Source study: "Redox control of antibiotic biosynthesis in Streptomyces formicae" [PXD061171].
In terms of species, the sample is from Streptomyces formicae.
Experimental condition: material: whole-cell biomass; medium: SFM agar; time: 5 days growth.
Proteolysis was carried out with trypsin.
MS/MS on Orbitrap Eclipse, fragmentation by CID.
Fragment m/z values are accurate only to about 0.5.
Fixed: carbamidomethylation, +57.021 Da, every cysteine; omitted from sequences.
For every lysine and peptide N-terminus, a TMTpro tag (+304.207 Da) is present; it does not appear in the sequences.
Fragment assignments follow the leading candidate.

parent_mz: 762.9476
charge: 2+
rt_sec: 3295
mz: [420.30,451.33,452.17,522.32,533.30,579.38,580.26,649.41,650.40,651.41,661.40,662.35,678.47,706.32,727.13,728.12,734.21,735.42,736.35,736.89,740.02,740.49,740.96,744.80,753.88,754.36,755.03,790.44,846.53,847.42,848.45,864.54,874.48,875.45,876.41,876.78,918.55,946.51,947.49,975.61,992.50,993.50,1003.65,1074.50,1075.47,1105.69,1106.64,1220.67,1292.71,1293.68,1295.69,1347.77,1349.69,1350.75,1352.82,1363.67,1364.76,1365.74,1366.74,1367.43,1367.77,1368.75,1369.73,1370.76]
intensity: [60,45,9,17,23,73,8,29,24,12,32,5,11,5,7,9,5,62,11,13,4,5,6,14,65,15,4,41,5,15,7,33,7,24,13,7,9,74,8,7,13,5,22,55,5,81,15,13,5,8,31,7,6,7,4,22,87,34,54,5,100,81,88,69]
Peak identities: b1 at 420.30, y1 at 451.33, y1+i at 452.17, y2 at 522.32, b2 at 533.30, y3 at 579.38, y3+i at 580.26, b3 at 661.40, b3+i at 662.35, y4 at 678.47, y5 at 735.42, y5+i at 736.35, parent-H2O^2 at 753.88, b4 at 790.44, y6-H2O at 846.53, b5 at 847.42, b5+i at 848.45, y6 at 864.54, a6 at 918.55, b6 at 946.51, b6+i at 947.49, y7 at 992.50, y7+i at 993.50, b7 at 1003.65, b8 at 1074.50, b8+i at 1075.47, y8 at 1105.69, y8+i at 1106.64
Suggested sequence: DLQEGVGAK
Assignment confidence: 99%
PTMs: only the fixed ones | Calculated monoisotopic mass: 1523.8805 Da | Precursor error: +0.1 ppm | Share of listed intensity explained: 49% | Bonds covered: 8 of 8 | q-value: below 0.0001 | Organism: Streptomyces formicae | Measured neutral mass: 1523.881 Da